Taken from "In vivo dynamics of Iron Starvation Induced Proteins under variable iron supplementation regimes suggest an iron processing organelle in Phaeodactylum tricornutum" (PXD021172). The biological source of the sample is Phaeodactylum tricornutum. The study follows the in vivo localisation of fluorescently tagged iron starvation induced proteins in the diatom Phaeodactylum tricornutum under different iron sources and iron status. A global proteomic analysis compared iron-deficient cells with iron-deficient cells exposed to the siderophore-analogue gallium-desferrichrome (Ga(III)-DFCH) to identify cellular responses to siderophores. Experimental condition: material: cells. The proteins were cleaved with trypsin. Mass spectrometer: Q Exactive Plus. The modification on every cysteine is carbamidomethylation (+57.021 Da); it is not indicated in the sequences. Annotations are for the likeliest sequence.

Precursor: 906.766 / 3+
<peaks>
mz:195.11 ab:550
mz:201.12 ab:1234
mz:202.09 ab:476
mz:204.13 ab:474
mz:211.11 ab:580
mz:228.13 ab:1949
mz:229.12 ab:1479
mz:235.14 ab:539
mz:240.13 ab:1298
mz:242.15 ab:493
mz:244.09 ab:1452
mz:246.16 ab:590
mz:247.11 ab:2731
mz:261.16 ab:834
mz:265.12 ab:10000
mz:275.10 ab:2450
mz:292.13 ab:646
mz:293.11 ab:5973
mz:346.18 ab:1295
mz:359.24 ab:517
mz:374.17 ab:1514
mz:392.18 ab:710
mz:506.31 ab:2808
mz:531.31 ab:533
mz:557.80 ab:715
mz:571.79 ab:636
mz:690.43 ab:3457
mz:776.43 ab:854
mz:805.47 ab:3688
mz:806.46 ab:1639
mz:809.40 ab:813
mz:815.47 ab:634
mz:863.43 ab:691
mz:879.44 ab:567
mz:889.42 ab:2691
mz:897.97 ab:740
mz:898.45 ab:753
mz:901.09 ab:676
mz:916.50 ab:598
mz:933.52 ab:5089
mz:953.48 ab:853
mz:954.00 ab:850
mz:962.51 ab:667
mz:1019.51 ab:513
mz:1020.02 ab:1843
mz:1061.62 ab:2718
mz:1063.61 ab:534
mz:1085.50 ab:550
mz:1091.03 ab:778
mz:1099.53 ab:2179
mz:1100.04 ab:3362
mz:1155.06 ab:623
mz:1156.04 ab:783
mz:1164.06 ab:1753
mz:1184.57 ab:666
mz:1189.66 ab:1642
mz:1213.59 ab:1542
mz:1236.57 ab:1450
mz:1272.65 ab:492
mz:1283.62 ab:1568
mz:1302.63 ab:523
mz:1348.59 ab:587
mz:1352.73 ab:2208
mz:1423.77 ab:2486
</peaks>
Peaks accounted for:
mz,ion
246.16,y2 +AR
359.24,y3 +I
506.31,y4 +F
690.43,y6 +AI
805.47,y7 +D
933.52,y8 +Q
1061.62,y9 +K
531.31,y9(2+)
1189.66,y10 +Q
1352.73,y11 +Y
1423.77,y12 +A
776.43,y13(2+) +K
897.97,y15(2+) +NE
1019.51,y17(2+) +DQ
1099.53,y18(2+) +C
1164.06,y19(2+) +E
1213.59,y20(2+) +V
293.11,b2 +EY
392.18,b3 +V
916.50,y8-NH3
953.48,y16-NH3(2+)
1091.03,y18-NH3(2+)
1155.06,y19-H2O(2+)
275.10,b2-H2O
374.17,b3-H2O
265.12,a2
901.09,precursor-NH3(3+)
201.12,internal-VE-CO
211.11,internal-VE-H2O
229.12,internal-VE
244.09,internal-DQ
292.13,internal-YQ
1100.04,y18(2+) 13C
Sequence: EYVECDQNEKAYQKQDAIFIAR, very high
Mods: only the fixed ones
Elemental formula: C118H180N32O40S
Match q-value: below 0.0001
From protein: Small ribosomal subunit protein uS17 N-terminal domain-containing protein (PHATRDRAFT_28562, B7G2U6)
Taxon: Phaeodactylum tricornutum
Observed mass: 2717.276 Da
Residues whose order the peaks leave open: E1-Y2, D6-Q7, N8-E9, A17-I18, A21-R22